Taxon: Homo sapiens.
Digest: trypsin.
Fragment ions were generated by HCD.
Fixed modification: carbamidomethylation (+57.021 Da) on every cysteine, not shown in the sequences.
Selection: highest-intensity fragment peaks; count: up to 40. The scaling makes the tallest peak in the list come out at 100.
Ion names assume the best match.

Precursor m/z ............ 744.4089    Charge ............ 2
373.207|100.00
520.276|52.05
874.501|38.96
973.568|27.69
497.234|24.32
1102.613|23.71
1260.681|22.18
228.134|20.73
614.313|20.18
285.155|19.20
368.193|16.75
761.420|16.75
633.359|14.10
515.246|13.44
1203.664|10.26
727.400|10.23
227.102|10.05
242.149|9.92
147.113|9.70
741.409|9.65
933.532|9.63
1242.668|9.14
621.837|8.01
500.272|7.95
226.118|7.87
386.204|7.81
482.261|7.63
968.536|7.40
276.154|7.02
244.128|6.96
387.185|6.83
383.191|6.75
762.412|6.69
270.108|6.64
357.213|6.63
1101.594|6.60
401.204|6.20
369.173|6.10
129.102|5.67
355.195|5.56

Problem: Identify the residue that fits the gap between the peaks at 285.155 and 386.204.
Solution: The step is 101.049; threonine (T) has residue mass 101.048 and matches it.

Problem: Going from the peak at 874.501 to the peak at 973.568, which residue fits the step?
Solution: The difference is 99.067, which corresponds to valine (V), residue mass 99.068.

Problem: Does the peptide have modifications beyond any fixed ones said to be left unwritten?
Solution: Yes, the peptide is modified: carbamylation on the N-terminus.

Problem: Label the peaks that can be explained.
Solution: 129.102 y1-H2O, 147.113 y1, 227.102 PE internal, 228.134 b2, 242.149 IQ internal, 276.154 y2, 285.155 b3, 355.195 y3-H2O, 368.193 b4-H2O, 373.207 y3, 386.204 b4, 387.185 GTEV internal, 401.204 LGTE internal, 497.234 b5-H2O, 515.246 b5, 520.276 y4, 614.313 b6, 621.837 y11-H2O++, 633.359 y5, 727.400 b7, 761.420 y6, 874.501 y7, 968.536 b9, 973.568 y8, 1102.613 y9, 1203.664 y10, 1242.668 y11-H2O, 1260.681 y11

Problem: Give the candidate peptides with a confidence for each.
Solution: [Carbamyl]-ALGTEVIQLFPEK
Conf.: 0.99

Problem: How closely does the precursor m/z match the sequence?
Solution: Against the calculated m/z of 744.4088, the error is +0.1 ppm.

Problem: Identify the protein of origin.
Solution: Apoptosis-inducing factor 1, mitochondrial (AIFM1, O95831), residues 325 to 337.

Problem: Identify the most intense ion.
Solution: m/z 373.207 corresponds to y3, i.e. the last 3 residues (PEK), charge 1+.